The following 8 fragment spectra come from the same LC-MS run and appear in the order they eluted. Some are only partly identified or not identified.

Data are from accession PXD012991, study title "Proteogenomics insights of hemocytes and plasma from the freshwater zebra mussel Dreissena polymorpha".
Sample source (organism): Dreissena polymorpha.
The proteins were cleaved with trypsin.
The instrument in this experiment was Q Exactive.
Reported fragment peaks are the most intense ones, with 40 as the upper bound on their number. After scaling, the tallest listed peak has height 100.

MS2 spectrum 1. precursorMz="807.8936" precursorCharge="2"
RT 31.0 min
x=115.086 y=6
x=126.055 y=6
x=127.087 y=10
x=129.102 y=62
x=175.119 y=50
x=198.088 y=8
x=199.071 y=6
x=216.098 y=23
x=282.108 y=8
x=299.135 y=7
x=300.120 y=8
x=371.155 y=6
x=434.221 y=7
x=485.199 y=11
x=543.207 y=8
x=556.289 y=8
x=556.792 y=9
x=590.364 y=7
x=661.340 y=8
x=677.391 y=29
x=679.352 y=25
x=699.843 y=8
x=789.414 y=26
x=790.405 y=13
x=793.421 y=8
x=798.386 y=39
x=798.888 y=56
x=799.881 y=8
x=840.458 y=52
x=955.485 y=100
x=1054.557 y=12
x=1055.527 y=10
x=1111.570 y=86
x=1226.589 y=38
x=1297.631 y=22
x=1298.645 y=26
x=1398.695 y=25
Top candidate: QSTADGVDYSSSLKR selected as M+1
How sure: very strong
Monoisotopic mass: 1612.7693 Da
Matched intensity: 77%
Identified fragments:
y1 175.12
b2-H2O 198.09
b2-NH3 199.07
b2 216.10
b3-H2O 299.14
b3-NH3 300.12
b4-NH3 371.16
b5-H2O 485.20
b6-NH3 543.21
y10^2 556.29
y10^2 iso1 556.79
y5 590.36
y6 677.39
y13^2 699.84
parent-H2O^2 798.39
parent-NH3^2 798.89
y7 840.46
y8 955.49
y9 1054.56
y10 1111.57
y11 1226.59
y12 1297.63
y12 iso1 1298.65
y13 1398.70

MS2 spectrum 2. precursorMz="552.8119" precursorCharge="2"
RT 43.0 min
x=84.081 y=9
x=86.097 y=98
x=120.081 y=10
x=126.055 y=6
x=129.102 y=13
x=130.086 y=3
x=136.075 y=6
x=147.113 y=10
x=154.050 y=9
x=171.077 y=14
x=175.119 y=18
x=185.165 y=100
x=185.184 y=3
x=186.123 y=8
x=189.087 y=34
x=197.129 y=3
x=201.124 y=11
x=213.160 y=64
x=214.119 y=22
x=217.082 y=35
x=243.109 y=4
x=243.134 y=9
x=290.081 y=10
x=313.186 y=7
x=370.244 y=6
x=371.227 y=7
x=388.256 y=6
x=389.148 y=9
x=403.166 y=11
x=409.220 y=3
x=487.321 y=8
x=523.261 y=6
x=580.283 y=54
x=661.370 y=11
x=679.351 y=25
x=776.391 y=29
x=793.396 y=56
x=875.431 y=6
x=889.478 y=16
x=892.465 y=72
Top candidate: VIVNVGNAYR
How sure: moderate
Identified fragments:
imm. L/I 86.10
imm. Y 136.08
y1 175.12
a2 185.17
int. VN-CO 186.12
b2 213.16
int. VN 214.12
int. GNA 243.11
int. VNV 313.19
y3 409.22
y4 523.26
y5 580.28
y6 679.35
y7 793.40
y8-NH3 875.43
y8 892.47

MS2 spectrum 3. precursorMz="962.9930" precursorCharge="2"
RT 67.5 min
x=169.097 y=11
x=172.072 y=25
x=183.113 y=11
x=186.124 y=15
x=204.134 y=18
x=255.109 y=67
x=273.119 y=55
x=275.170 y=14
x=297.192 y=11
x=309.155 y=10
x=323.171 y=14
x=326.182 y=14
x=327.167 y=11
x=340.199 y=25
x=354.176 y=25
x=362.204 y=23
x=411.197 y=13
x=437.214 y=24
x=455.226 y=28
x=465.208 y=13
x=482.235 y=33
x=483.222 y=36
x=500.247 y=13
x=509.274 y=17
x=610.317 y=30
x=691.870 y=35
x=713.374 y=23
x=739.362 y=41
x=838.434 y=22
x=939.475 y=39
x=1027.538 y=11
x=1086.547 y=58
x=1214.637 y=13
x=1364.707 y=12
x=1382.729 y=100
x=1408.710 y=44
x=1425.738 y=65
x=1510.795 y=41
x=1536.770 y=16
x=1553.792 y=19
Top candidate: GNTVGAPAK[Carbamyl]FTVETFSAGK
How sure: strong
Monoisotopic mass: 1923.9690 Da
Precursor error: +1.2 ppm
Matched intensity: 68%
Identified fragments:
int. AP 169.10
b2 172.07
y2-H2O 186.12
y2 204.13
b3-H2O 255.11
b3 273.12
y3 275.17
int. PAK[Carbamyl] 340.20
b4-H2O 354.18
y4 362.20
b5-H2O 411.20
b6-H2O 482.24
b6-NH3 483.22
b6 500.25
y5 509.27
y6 610.32
y13^2 713.37
y7 739.36
y8 838.43
y9 939.48
y10 1086.55
y13-NH3 1408.71
y13 1425.74
y15-NH3 1536.77
y15 1553.79

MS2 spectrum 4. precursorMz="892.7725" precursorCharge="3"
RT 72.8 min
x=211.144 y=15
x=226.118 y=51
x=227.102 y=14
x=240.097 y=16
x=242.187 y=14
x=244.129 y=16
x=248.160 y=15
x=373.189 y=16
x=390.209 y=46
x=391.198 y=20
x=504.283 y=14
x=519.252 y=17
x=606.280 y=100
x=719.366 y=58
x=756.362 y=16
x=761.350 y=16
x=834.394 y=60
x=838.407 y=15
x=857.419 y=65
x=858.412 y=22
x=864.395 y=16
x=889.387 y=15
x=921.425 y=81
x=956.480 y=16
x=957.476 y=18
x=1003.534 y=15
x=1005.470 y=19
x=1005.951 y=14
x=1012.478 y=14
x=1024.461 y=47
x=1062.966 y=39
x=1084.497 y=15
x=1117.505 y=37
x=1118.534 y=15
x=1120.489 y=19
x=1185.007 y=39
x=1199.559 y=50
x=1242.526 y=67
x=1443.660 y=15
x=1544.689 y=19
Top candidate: DKFLQEQIKTEDGWVTFETMTK selected as M+2
How sure: moderate
Other candidates: DKFLQ[Deamidated]EQIKTEDGWVTFETMTK selected as M+1 [very weak]; DKFLQEQ[Deamidated]IKTEDGWVTFETMTK selected as M+1 [very weak]
Identified fragments (best match):
b2-H2O 226.12
b2-NH3 227.10
b2 244.13
y2 248.16
b3-H2O 373.19
b3 391.20
b4 504.28
y6 756.36
y7 857.42
y8 956.48
y16^2 957.48
y10 1199.56
y12 1443.66
y13 1544.69

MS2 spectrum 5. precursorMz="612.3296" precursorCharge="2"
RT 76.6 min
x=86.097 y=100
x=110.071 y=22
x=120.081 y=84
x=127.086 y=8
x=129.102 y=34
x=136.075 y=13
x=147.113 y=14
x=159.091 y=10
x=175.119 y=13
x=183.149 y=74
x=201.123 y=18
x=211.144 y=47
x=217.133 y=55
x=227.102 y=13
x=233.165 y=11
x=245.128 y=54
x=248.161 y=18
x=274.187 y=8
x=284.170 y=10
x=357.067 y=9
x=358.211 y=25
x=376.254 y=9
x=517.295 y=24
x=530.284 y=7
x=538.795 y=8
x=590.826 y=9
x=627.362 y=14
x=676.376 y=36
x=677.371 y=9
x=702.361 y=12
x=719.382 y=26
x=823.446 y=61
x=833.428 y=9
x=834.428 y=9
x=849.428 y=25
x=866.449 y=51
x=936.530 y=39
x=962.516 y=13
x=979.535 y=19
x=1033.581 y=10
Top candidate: FPLFGGWK[Carbamyl]TK
How sure: weak
Identified fragments:
imm. L/I 86.10
imm. F 120.08
y1-H2O 129.10
y1 147.11
imm. W 159.09
int. PL-CO 183.15
int. PL 211.14
a2 217.13
b2 245.13
y2 248.16
b3 358.21
y9^2 538.80
y6-NH3 702.36
y6 719.38
y7-NH3 849.43
y7 866.45
y8-NH3 962.52
y8 979.54

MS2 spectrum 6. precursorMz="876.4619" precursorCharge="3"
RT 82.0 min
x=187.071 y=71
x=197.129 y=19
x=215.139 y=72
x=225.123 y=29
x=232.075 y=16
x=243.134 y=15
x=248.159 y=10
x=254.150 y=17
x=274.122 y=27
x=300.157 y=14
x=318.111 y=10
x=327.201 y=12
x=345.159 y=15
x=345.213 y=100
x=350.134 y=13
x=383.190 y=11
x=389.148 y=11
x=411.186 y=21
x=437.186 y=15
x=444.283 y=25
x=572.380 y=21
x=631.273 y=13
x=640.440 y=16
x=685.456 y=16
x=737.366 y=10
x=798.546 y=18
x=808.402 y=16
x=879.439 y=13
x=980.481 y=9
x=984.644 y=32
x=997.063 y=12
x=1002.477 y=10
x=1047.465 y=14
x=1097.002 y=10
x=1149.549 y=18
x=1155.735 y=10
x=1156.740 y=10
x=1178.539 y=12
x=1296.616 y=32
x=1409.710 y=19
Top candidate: ELGEYGMEAYTEVK[Carbamyl]SVIIKVPTK
How sure: weak
Identified fragments:
int. GE 187.07
int. VP 197.13
a2 215.14
b2-H2O 225.12
b2 243.13
y2 248.16
b3 300.16
int. GME 318.11
y3-H2O 327.20
y3 345.21
int. GEY 350.13
int. GMEA 389.15
b4-H2O 411.19
y4 444.28
y5 572.38
b6-H2O 631.27
y6 685.46
y7 798.55
y9 984.64
y10 1155.74
y10 iso1 1156.74

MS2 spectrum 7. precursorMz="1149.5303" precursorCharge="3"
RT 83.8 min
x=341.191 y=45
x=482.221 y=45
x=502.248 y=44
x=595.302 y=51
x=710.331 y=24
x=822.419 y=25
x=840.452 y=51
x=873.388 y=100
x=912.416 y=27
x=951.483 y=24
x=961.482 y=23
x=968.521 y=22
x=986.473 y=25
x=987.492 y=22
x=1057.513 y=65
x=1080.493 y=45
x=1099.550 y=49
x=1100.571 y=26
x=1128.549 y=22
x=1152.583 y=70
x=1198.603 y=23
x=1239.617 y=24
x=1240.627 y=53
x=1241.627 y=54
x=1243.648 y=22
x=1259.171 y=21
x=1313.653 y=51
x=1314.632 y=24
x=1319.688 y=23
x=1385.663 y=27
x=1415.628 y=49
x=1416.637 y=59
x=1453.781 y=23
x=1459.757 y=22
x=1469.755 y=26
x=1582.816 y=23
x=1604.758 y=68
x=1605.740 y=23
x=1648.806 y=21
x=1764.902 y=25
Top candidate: C[Carbamidomethyl]PTGIQSGDLNM[Oxidation]TYSSIYQDVMQATDIVHGK selected as M+1
How sure: weak
Identified fragments:
y3 341.19
y8 840.45
y9-NH3 951.48
y9 968.52
y10 1099.55
y11 1198.60
y12 1313.65
y14 1604.76

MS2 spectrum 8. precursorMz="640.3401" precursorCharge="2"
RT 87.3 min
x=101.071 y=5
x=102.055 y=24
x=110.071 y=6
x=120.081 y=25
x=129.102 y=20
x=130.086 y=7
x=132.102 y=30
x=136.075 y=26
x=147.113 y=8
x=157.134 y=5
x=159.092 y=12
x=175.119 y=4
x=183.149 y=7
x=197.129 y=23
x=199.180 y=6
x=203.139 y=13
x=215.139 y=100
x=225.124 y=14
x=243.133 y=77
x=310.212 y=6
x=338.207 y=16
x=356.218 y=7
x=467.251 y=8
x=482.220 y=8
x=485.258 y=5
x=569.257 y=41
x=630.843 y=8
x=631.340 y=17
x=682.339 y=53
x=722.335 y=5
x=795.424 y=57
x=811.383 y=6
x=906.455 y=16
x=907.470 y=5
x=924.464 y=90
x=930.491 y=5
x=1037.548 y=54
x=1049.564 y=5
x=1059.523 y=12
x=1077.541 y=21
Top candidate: ELIEIISGAEAL with a sodium ion in place of a proton (+21.982 Da); the site is not settled
How sure: strong
Identified fragments:
a1 102.06
y1 132.10
y2 203.14
a2 215.14
b2-H2O 225.12
b2 243.13
b3-H2O 338.21
b3 356.22
b4-H2O 467.25
y5 482.22
b4 485.26
y6 569.26
parent-H2O^2 631.34
y7 682.34
y8 795.42
y9-H2O 906.46
y9 924.46
y10 1037.55
b10-H2O 1059.52
b10 1077.54